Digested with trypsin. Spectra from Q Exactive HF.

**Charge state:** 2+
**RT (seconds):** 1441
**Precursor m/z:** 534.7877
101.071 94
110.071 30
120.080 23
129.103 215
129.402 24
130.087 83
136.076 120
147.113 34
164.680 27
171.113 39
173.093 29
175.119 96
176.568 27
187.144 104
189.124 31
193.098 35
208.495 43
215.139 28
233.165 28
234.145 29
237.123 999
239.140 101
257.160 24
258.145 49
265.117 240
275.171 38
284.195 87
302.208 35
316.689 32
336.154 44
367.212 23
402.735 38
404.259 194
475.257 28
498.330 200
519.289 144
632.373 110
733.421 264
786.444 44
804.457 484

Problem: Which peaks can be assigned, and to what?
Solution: 175.12 y1 +R | 404.26 y3 +KT | 519.29 y4 +D | 632.37 y5 +I | 316.69 y5^2 | 733.42 y6 +T | 367.21 y6^2 | 804.46 y7 +A | 402.74 y7^2 | 265.12 b2 +TY | 336.15 b3 +A | 786.44 y7-H2O | 475.26 y8-H2O^2 | 237.12 a2 | 173.09 int. AT | 187.14 int. TI-CO | 215.14 int. TI | 136.08 Imm-Y

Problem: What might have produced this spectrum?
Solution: TYATIDKTR, probability 99%

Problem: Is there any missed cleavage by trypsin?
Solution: 1 (after K7).

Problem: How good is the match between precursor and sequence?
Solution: The m/z should be 534.7878 in theory, so the error is -0.3 ppm.

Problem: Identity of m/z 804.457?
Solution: That peak, m/z 804.457, is y7: the last 7 residues (ATIDKTR), charge 1+.

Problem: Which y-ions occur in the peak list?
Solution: y1, y3, y4, y5, y6 and y7.